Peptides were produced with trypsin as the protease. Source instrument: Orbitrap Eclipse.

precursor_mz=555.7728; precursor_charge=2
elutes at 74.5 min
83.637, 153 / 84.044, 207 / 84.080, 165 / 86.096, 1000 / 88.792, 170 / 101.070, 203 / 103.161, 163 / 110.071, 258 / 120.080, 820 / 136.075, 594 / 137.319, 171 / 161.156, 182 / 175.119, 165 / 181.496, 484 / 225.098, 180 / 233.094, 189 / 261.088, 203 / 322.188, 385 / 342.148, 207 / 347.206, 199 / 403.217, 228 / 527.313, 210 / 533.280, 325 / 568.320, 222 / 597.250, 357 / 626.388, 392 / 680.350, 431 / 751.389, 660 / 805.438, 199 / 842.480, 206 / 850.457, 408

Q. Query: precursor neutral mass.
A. 1109.531 Da; that is (m/z − 1.00728) times 2.

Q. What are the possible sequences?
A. EMVAFWATR
How sure: 0.99

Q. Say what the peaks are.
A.
mz,ion
84.04,imm. E-H2O
120.08,imm. F
175.12,y1
233.09,a2
261.09,b2
342.15,b3-H2O
347.21,y3
533.28,y4
680.35,y5
751.39,y6
850.46,y7

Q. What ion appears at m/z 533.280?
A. You are looking at y4 at m/z 533.280, which corresponds to the last 4 residues (WATR), charge 1+.

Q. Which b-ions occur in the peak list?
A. b2.